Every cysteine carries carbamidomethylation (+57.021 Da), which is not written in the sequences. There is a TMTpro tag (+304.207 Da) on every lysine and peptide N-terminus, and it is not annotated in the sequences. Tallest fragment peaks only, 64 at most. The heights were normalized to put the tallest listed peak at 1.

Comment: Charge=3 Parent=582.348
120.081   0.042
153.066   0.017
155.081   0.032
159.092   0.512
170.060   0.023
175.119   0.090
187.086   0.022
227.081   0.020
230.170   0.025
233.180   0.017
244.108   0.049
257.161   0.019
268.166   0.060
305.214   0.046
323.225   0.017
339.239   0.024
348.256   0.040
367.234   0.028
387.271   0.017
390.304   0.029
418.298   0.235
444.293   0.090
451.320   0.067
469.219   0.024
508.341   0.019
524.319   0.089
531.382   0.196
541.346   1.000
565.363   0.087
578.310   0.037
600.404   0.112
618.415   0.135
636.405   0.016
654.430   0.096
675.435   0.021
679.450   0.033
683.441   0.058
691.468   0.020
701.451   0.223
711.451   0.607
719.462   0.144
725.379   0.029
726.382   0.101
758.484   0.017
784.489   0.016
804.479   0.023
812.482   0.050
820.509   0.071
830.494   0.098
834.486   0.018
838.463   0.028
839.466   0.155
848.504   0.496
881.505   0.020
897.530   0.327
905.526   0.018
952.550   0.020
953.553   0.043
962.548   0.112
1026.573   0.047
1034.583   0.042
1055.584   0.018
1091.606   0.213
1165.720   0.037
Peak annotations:
* 155.081 = int(PG)
* 159.092 = immonium W
* 175.119 = y1
* 244.108 = int(WG)
* 257.161 = y2-NH3
* 268.166 = int(GLP)
* 305.214 = cleaved tag
* 367.234 = int(PGLV)
* 387.271 = y3
* 390.304 = a1
* 418.298 = b1
* 444.293 = y4
* 524.319 = y5-NH3
* 531.382 = b2
* 541.346 = y5
* 600.404 = b3-H2O
* 618.415 = b3
* 654.430 = y6
* 691.468 = a4
* 701.451 = b4-H2O
* 711.451 = y7
* 719.462 = b4
* 820.509 = a5
* 830.494 = b5-H2O
* 848.504 = b5
* 897.530 = y8
* 1026.573 = y9
* 1034.583 = b6
* 1091.606 = b7
Interpretation: LLSTEWGLPGLVR
Confidence in the match: almost certain, 99%
Mods: only the fixed ones; Elemental formula: C75[13C]7H134N18[15N]2O21; Theoretical neutral mass: 1744.0208 Da; Intensity explained: 80%; Backbone bonds with an ion: 11 of 12; Order not fixed by the main ion series: L11-V12

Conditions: Organism of origin: Rattus norvegicus. Sample conditions: material: hippocampus; time: aged (70 weeks old at start); tmt mix: ethanol gavage and water gavage rats; fraction: 20. Protease: trypsin. Data were collected on Q Exactive HF.